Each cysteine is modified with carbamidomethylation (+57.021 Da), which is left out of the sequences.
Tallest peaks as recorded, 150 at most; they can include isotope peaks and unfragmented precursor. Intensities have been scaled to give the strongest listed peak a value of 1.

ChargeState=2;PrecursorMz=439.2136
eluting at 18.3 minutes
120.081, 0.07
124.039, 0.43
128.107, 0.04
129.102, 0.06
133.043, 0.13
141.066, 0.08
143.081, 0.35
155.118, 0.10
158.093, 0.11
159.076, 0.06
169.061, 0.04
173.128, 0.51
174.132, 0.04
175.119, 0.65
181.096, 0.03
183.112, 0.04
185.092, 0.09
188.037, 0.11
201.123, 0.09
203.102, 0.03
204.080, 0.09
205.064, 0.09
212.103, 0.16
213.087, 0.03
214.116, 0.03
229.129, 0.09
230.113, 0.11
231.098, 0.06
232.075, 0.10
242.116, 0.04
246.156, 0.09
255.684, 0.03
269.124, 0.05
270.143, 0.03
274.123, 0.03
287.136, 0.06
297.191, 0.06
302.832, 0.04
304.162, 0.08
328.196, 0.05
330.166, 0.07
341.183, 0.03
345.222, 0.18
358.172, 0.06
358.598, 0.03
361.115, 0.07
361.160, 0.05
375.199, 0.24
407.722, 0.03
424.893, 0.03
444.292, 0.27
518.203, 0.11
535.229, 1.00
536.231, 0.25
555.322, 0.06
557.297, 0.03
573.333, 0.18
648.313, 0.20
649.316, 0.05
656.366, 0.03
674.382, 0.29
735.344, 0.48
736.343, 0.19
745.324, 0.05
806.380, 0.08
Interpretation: AASICAER [high]
Mods: only the fixed ones; Calculated monoisotopic mass: 876.4124 Da; Error: +0.3 ppm; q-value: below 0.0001; Protein match: Phosphate acetyltransferase (pta, B4EZE0); Protein positions: 418-425; Species: Proteus mirabilis; Observed mass: 876.413 Da; Order not shown by the fragments: none
Explained peaks: y4 at 535.229, y1 at 175.119, int(SI-CO) at 173.128, y6 at 735.344, b2 at 143.081, y4 iso1 at 536.231, y3 at 375.199, y5 at 648.313, y6 iso1 at 736.343, b3-H2O at 212.103, C(cam) immonium at 133.043, y4-NH3 at 518.203, y1-NH3 at 158.093, b3 at 230.113, int(CA) at 232.075, int(CA-CO) at 204.080, int(SI) at 201.123, int(AS-H2O) at 141.066, y2 at 304.162, y7 at 806.380, int(CAE) at 361.115, y2-NH3 at 287.136, y3-NH3 at 358.172, int(AS) at 159.076, y5 iso1 at 649.316, int(SI-H2O) at 183.112, int(SI-CO) iso1 at 174.132, int(IC) at 274.123
Likely also present: GM(ox)TEVVAR (2+), giving b2 at 205.064, y2 at 246.156, y3 at 345.222, y4 at 444.292, y5 at 573.333, y6 at 674.382

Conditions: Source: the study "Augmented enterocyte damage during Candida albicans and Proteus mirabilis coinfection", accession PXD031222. Species listed for the study: Candida albicans and Proteus mirabilis HI4320. Sample conditions: strain: HI4320; medium: KBM cell culture medium; treatment: none (unconditioned medium); time: 5 h. The digesting enzyme was trypsin. Run on Q Exactive HF.